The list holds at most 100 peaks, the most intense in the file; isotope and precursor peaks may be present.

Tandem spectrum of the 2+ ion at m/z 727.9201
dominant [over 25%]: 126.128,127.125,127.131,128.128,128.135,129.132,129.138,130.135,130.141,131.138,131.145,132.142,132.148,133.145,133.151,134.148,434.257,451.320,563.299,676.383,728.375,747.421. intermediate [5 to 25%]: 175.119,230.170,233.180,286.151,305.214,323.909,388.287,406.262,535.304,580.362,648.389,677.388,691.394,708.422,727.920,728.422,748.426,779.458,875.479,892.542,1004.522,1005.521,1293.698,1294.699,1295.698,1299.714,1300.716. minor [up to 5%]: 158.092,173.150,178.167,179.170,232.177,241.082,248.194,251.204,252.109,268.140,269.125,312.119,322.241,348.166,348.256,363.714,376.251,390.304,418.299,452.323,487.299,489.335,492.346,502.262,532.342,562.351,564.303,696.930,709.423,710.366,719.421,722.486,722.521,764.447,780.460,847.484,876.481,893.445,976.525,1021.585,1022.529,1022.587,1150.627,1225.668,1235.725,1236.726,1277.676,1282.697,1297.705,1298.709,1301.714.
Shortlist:
1) [TMTpro]-EELAQEK[TMTpro] | firm
PTMs: a TMTpro tag on the N-terminus and a TMTpro tag on K7 | Calculated monoisotopic mass: 1453.8274 Da | Matched intensity: 84% | Backbone bonds with an ion: 6 of 6 | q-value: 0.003 | Neutral mass: 1453.826 Da | Order not fixed by the main ion series: none
What each peak is: tag reporter 132.15 | tag reporter 134.15 | tag reporter 130.14 | tag reporter 131.15 | tag reporter 128.14 | tag reporter 133.15 | tag reporter 132.14 | tag reporter 126.13 | tag reporter 127.13 | tag reporter 133.15 | tag reporter 129.13 | tag reporter 127.13 | tag reporter 128.13 | b2 563.30 | tag reporter 130.14 | tag reporter 129.14 | y1 451.32 | b1 434.26 | b3 676.38 | tag reporter 131.14 | b4 747.42 | tag ion 305.21 | y2 580.36 | y4 779.46 | b5 875.48 | p++ 727.92 | b6 1004.52 | y3 708.42 | y3-NH3 691.39 | p++ iso1 728.42 | a1 406.26 | b3 iso1 677.39 | a3 648.39 | b4 iso1 748.43 | a2 535.30 | y5 892.54 | b6 iso1 1005.52 | b2 iso1 564.30 | y2-H2O 562.35 | b5 iso1 876.48 | a4 719.42 | y6 1021.59 | y4 iso1 780.46 | y1 iso1 452.32 | a5 847.48 | y6 iso1 1022.59 | y3 iso1 709.42 | a6 976.53

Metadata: Sample species: Rattus norvegicus. Sample details: material: whole brain. The protease here was trypsin. Precursors were fragmented using HCD; instrument: Orbitrap Fusion.